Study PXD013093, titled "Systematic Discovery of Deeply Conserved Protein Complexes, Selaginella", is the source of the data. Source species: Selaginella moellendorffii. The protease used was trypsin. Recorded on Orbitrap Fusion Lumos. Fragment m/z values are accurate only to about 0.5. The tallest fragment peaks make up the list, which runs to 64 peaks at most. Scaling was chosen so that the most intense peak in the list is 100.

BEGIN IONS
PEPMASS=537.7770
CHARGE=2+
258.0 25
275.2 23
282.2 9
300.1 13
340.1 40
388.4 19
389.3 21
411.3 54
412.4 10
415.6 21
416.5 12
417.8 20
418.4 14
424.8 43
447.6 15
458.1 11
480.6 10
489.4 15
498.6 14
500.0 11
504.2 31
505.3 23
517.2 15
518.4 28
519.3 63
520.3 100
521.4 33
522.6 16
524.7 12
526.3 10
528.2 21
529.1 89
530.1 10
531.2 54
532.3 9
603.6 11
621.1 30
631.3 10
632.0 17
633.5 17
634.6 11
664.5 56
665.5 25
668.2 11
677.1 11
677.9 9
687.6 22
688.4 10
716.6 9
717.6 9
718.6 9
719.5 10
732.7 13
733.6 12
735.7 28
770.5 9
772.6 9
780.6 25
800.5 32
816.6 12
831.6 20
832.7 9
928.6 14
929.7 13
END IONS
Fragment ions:
| m/z | ion |
|---|---|
| 275.2 | y2 |
| 388.4 | y3 |
| 664.5 | y5 |
| 340.1 | b3 |
| 411.3 | b4 |
| 800.5 | b7 |
| 518.4 | y4-NH3 |
| 529.1 | parent-H2O++ |
| 412.4 | b4 iso1 |
| 665.5 | y5 iso1 |
Best hit: [Gln->pyro-Glu]-QEVAEFIQK, 0.98
Modifications: cyclisation to pyroglutamate on the N-terminus
Elemental formula: C49H75N11O16
Calculated mass: 1073.5393 Da
Bonds covered: 4 of 8
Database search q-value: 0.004
Precursor neutral mass: 1073.539 Da